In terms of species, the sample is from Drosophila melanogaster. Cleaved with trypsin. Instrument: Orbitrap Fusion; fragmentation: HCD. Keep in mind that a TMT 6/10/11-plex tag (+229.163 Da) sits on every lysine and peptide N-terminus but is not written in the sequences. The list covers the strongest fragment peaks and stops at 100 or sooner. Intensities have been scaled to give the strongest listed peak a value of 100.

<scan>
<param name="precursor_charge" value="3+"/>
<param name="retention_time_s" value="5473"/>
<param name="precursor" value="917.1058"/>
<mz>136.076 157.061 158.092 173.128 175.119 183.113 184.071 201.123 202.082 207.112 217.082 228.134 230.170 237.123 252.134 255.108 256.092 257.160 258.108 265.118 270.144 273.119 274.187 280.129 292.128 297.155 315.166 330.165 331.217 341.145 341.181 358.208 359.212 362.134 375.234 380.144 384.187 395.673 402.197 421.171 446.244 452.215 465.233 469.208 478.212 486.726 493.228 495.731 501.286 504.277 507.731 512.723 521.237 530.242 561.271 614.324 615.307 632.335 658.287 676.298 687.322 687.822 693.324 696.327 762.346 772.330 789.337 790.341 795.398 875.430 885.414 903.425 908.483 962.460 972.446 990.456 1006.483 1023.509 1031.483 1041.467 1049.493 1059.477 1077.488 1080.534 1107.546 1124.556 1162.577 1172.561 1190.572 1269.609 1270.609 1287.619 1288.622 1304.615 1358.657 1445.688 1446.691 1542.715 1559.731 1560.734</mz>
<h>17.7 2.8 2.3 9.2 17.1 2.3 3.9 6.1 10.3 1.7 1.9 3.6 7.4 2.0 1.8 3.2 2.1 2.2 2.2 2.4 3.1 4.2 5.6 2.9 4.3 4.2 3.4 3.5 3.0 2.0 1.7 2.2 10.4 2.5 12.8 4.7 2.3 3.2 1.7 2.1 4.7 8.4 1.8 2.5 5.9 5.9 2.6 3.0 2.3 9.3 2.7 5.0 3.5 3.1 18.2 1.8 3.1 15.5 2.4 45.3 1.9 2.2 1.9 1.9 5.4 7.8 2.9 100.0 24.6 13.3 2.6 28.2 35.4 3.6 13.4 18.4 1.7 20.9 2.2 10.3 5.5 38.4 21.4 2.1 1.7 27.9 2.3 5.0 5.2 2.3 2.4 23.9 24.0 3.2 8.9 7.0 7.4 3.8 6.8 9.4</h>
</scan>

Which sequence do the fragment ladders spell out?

Neutral mass 2748.296 Da (precursor m/z 917.1058, 3+).

y ladder, starting at 19.018 for water plus a proton, read from the C-terminus:
y1 175.119: +156.101 = R
y2 274.187: +99.068 = V
y3 375.234: +101.047 = T
y4 504.277: +129.043 = E
y5 632.335: +128.058 = Q
y6 795.398: +163.063 = Y
y7 908.483: +113.085 = L/I
y8 1023.509: +115.026 = D
y9 1124.556: +101.047 = T
y10 1287.619: +163.063 = Y
y11 1358.657: +71.038 = A
y12 1445.688: +87.031 = S
y13 1559.731: +114.043 = N
From the last y ion up to MH+: 1189.57 = a gap of unknown composition

b ladder, starting at 1.007 for a proton, read from the N-terminus:
b1 359.212: +358.205 = E with the terminal +229.16
b2 446.244: +87.032 = S
b3 561.271: +115.027 = D
b4 676.298: +115.027 = D
b5 790.341: +114.043 = N
b6 903.425: +113.084 = L/I
b7 990.456: +87.031 = S
b8 1077.488: +87.032 = S
b9 1190.572: +113.084 = L/I
b10 1304.615: +114.043 = N

Result: ESDDNLSSINSAYTDLYQETVR, 2748.293 Da (calculated). Telling L from I takes more than these masses.

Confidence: 99%
Fragment annotation: 175.119 [y1], 274.187 [y2], 375.234 [y3], 504.277 [y4], 632.335 [y5], 795.398 [y6], 908.483 [y7], 1023.509 [y8], 1124.556 [y9], 1287.619 [y10], 1358.657 [y11], 1445.688 [y12], 1559.731 [y13], 359.212 [b1], 446.244 [b2], 561.271 [b3], 676.298 [b4], 790.341 [b5], 903.425 [b6], 990.456 [b7], 1077.488 [b8], 1190.572 [b9], 1304.615 [b10], 158.092 [y1-NH3], 257.160 [y2-NH3], 358.208 [y3-NH3], 614.324 [y5-H2O], 615.307 [y5-NH3], 1006.483 [y8-NH3], 1269.609 [y10-H2O], 1542.715 [y13-NH3], 658.287 [b4-H2O], 772.330 [b5-H2O], 885.414 [b6-H2O], 972.446 [b7-H2O], 1059.477 [b8-H2O], 1172.561 [b9-H2O], 331.217 [a1], 762.346 [a5], 875.430 [a6], 962.460 [a7], 1049.493 [a8], 1162.577 [a9], 173.128 [int. LS-CO], 183.113 [int. LS-H2O], 184.071 [int. NS-H2O], 201.123 [int. LS], 202.082 [int. NS], 217.082 [int. TD], 228.134 [int. NL], 237.123 [int. YT-CO], 255.108 [int. NSA-H2O], 258.108 [int. QE], 265.118 [int. YT], 273.119 [int. NSA], 292.128 [int. YQ], 297.155 [int. NLS-H2O], 315.166 [int. NLS], 330.165 [int. TDL], 362.134 [int. YTD-H2O], 380.144 [int. YTD], 402.197 [int. NLSS], 421.171 [int. YQE], 493.228 [int. YTDL], 136.076 [imm. Y], 230.170 [whole tag], 1270.609 [y10-H2O isotope], 1288.622 [y10 isotope], 1446.691 [y12 isotope], 1560.734 [y13 isotope]